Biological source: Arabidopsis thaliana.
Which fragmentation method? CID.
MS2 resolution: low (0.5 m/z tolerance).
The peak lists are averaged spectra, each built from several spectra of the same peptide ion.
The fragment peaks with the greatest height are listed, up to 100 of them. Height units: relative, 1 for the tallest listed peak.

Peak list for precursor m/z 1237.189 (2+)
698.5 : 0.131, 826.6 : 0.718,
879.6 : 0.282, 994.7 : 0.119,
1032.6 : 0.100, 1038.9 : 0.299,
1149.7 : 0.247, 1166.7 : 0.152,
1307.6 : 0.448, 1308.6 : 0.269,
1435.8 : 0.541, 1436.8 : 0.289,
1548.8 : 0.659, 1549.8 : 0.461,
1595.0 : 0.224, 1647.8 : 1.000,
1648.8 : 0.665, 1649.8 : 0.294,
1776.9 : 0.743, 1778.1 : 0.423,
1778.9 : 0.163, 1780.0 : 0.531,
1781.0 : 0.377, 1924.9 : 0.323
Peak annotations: y4 (826.6) | y7 +QLV (1166.7) | y10 +NWQ (1595.0) | y12 +GQ (1780.0) | b5 (879.6) | b8 +NWQ (1307.6) | b9 +Q (1435.8) | b10 +L (1548.8) | b11 +V (1647.8) | b12 +E (1776.9) | y7-NH3 (1149.7) | b8 isotope (1308.6) | b9 isotope (1436.8) | b10 isotope (1549.8) | b11 isotope (1648.8) | b12 isotope (1778.1) | y12 isotope (1781.0)
Interpretation: (itraq8)-LFEGQNWQQLVEFVK(itraq8), probability 0.99
Modified residues: an iTRAQ 8-plex tag on the N-terminus and an iTRAQ 8-plex tag on K15
Calculated monoisotopic mass: 2472.3627 Da
Protein's organism: Arabidopsis thaliana
Order not shown by the fragments: L1-E3, G4-Q5, N6-Q8, F13-K15